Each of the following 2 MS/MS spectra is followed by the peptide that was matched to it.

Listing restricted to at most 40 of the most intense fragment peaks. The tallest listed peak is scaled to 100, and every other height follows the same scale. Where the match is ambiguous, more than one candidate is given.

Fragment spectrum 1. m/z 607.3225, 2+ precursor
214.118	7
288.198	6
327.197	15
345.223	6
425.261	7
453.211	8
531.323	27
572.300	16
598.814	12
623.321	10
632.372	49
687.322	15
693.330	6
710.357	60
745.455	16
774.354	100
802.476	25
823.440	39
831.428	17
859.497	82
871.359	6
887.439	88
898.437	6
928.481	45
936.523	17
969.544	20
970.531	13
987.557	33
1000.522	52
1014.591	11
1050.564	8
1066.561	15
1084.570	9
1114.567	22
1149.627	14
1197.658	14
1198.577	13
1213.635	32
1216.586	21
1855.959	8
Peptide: VNILSDM(ox)HLR
Chance of being right: 0.99
Share of listed intensity explained: 49%; Backbone bonds with an ion: 7 of 9; From protein: RNA-binding protein FXR1 (Fxr1, Q61584); Measured neutral mass: 1212.630 Da
Peaks accounted for:
214.118	7	b2+
288.198	6	unknown
327.197	15	unknown
345.223	6	unknown
425.261	7	y3+
453.211	8	unknown
531.323	27	unknown
572.300	16	y4+
598.814	12	unknown
623.321	10	y5-CH4SO+
632.372	49	unknown
687.322	15	y5+
693.330	6	unknown
710.357	60	y6-CH4SO+
745.455	16	unknown
774.354	100	y6+
802.476	25	unknown
823.440	39	y7-CH4SO+
831.428	17	unknown
859.497	82	unknown
871.359	6	unknown
887.439	88	y7+
898.437	6	unknown
928.481	45	unknown
936.523	17	y8-CH4SO+
969.544	20	unknown
970.531	13	unknown
987.557	33	unknown
1000.522	52	y8+
1014.591	11	unknown
1050.564	8	y9-CH4SO+
1066.561	15	unknown
1084.570	9	unknown
1114.567	22	y9+
1149.627	14	unknown
1197.658	14	unknown
1198.577	13	unknown
1213.635	32	precursor+
1216.586	21	unknown
1855.959	8	unknown

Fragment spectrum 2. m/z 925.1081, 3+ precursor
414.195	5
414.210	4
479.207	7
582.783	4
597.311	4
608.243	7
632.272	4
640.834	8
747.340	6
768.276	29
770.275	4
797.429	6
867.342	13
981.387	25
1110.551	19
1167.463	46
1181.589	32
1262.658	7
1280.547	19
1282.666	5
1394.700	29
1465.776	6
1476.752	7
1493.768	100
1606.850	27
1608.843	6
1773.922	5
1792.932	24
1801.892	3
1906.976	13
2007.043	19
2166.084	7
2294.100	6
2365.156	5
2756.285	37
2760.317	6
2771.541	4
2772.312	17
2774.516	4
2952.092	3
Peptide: RNPVESIANEAVNVLWNVC(cam)EC(cam)SGR
Chance of being right: 0.90
Share of listed intensity explained: 76%; Backbone bonds with an ion: 11 of 23; From protein: HEAT repeat-containing protein 3 (Heatr3, Q8BQM4); Measured neutral mass: 2772.302 Da
Peaks accounted for:
414.195	5	internal-NEAV
414.210	4	internal-LWN
479.207	7	y4+
582.783	4	b11-NH3++
597.311	4	unknown
608.243	7	y5+
632.272	4	unknown
640.834	8	b12++
747.340	6	y12++
768.276	29	y6+
770.275	4	unknown
797.429	6	unknown
867.342	13	y7+
981.387	25	y8+
1110.551	19	b10+
1167.463	46	y9+
1181.589	32	b11+
1262.658	7	b12-H2O+
1280.547	19	y10+
1282.666	5	unknown
1394.700	29	b13+
1465.776	6	a14+
1476.752	7	b14-NH3+
1493.768	100	b14+
1606.850	27	b15+
1608.843	6	unknown
1773.922	5	unknown
1792.932	24	b16+
1801.892	3	unknown
1906.976	13	b17+
2007.043	19	unknown
2166.084	7	b19+
2294.100	6	unknown
2365.156	5	unknown
2756.285	37	unknown
2760.317	6	unknown
2771.541	4	unknown
2772.312	17	unknown
2774.516	4	unknown
2952.092	3	unknown

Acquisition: Biological source: Mus musculus. Proteolysis was carried out with trypsin. Which instrument? timsTOF Pro. Charge deconvolution was applied to those fragments whose charge was readable.